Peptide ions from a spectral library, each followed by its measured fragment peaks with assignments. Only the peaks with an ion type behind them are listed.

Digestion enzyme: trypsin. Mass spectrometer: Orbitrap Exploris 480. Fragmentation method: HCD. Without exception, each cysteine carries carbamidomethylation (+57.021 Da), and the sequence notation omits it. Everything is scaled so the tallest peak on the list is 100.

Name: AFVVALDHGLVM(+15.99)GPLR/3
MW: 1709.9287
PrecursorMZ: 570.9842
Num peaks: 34
120.081 100 imm F
171.113 4 VA internal
171.149 13 VV-CO internal
175.118 6 y1
191.118 59 a2
199.144 11 VV internal
219.113 43 b2
253.094 4 DH internal
270.180 6 VVA internal
318.181 8 b3
442.277 7 y4
466.277 8 y9-CH4SO++
498.277 19 y9++
555.788 7 y10++
580.333 3 y11-CH4SO++
589.316 5 y5
603.332 6 y11-H2O++
612.333 7 y11++
615.852 11 y12-CH4SO++
624.383 4 y6-CH4SO
647.849 17 y12++
665.384 9 y13-CH4SO++
688.380 9 y6
697.387 18 y13++
714.919 4 y14-CH4SO++
715.419 6 y14-CH4SO++ isotope
737.468 3 y7-CH4SO
746.916 10 y14++
794.487 11 y8-CH4SO
858.487 16 y8
931.546 7 y9-CH4SO
995.534 7 y9
1046.573 6 y10-CH4SO
1110.582 5 y10
Estimated confidence: 0.99

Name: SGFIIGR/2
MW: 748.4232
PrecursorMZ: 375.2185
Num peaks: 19
120.081 100 imm F
145.061 7 b2
158.092 4 y1-NH3
175.119 17 y1
177.102 5 GF-CO internal
199.180 8 II-CO internal
205.097 3 GF internal
215.114 5 y2-NH3
227.175 3 II internal
232.140 9 y2
233.165 13 FI-CO internal
261.159 3 FI internal
292.130 7 b3
328.200 3 y3-NH3
345.224 39 y3
458.308 35 y4
500.281 2 b5-H2O
605.376 10 y5
662.398 7 y6
Estimated confidence: 0.99

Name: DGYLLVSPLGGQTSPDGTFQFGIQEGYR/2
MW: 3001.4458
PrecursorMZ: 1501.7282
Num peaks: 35
136.076 49 imm Y
175.119 23 y1
227.177 10 LL internal
334.176 17 GYL internal
336.119 100 b3
395.204 31 y3
421.208 12 a4
431.188 10 b4-H2O
447.261 7 GYLL internal
449.203 88 b4
453.248 13 PLGGQ internal
524.245 14 y4
534.294 21 a5
544.278 9 b5-H2O
562.288 56 b5
633.363 10 a6
652.305 32 y5
661.357 14 b6
748.389 14 b7
765.386 10 y6
822.411 37 y7
969.479 31 y8
1097.535 17 y9
1098.537 17 y9 isotope
1244.607 16 y10
1402.680 52 y12
1403.676 68 y12 isotope
1614.765 55 y14
1615.757 92 y14 isotope
1802.851 17 y16
1803.839 33 y16 isotope
1987.917 8 y18
2044.954 12 y19
2255.081 15 y21
2342.098 12 y22
Estimated confidence: 0.99